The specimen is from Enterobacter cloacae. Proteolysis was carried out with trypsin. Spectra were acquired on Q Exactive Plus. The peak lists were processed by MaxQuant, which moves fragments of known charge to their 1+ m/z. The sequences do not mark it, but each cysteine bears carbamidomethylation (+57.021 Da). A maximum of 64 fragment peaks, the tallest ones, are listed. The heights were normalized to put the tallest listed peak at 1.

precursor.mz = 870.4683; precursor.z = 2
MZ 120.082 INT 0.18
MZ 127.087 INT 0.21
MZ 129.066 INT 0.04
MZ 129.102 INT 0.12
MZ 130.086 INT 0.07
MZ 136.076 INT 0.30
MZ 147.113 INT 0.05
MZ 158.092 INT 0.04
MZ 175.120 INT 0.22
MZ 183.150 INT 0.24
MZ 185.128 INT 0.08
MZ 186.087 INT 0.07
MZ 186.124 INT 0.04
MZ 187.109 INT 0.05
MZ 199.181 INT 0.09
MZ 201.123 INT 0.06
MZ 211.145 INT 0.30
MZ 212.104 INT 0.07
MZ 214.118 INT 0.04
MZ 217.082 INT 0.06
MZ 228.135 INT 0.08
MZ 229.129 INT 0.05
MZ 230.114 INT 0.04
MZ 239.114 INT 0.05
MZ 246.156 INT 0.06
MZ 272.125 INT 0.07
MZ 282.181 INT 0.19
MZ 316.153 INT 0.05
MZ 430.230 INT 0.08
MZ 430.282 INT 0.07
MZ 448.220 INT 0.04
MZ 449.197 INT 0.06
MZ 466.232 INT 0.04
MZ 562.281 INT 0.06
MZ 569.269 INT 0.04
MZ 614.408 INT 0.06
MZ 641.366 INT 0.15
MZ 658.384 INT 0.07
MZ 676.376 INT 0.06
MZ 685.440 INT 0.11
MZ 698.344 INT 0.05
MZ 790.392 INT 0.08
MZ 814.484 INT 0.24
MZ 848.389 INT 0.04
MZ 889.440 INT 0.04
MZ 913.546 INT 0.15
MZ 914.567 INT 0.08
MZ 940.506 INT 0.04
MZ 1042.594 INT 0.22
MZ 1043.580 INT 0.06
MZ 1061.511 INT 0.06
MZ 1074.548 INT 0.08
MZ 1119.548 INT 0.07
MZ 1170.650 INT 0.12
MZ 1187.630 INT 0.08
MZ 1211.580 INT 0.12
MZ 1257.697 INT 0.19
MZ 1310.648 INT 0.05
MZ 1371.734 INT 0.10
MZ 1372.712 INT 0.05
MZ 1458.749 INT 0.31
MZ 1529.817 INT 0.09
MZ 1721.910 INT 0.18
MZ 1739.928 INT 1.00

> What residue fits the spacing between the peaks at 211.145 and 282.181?
The gap comes to 71.036. The residue that fits is alanine (A), residue mass 71.037.

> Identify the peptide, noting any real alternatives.
PLASNSQEVEAAIALAR
Chance of being right: 99%
Also possible: nothing close

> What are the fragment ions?
1739.928 is precursor, 1458.749 is y(14), 211.145 is b(2), 814.484 is y(8), 183.150 is a(2), 1042.594 is y(10), 175.120 is y(1), 1257.697 is y(12), 282.181 is b(3), 913.546 is y(9), 1170.650 is y(11), 685.440 is y(7), 1371.734 is y(13), 1529.817 is y(15), 185.128 is internal-LA, 430.282 is y(4), 272.125 is internal-EAA, 246.156 is y(2), 614.408 is y(6), 698.344 is b(7), 229.129 is y(2)-NH3, 1310.648 is b(13), 158.092 is y(1)-NH3, 466.232 is b(5)-NH3

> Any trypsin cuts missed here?
Missed sites: 0.